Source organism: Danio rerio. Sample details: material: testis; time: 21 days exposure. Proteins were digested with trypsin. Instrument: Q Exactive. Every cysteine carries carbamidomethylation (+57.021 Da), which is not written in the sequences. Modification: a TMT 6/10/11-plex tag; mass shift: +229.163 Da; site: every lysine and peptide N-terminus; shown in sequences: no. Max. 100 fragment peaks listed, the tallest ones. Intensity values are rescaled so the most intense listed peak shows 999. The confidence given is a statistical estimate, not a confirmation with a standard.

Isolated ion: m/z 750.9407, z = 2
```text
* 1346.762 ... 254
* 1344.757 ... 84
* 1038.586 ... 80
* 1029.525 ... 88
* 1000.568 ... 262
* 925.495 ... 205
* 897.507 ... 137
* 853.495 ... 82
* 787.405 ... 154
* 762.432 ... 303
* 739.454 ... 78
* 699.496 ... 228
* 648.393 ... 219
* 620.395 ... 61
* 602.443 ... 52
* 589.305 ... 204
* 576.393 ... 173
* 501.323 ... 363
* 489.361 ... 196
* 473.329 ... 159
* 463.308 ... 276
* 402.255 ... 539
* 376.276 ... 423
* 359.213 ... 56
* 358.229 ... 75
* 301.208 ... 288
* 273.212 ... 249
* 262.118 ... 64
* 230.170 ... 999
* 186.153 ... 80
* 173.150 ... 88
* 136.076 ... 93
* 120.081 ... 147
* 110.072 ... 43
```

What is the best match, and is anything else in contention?
ATVFNYLSK
Est. probability: 99%

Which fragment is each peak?
imm(F) (120.08), imm(Y) (136.08), tag ion (230.17), internal FN (262.12), a1 (273.21), b1 (301.21), y1 (376.28), b2 (402.26), y2 (463.31), a3 (473.33), b3 (501.32), y3 (576.39), a4 (620.40), b4 (648.39), y4 (739.45), b5 (762.43), y5 (853.50), a6 (897.51), b6 (925.50), y6 (1000.57), b7 (1038.59)

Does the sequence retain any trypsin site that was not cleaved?
The peptide contains none.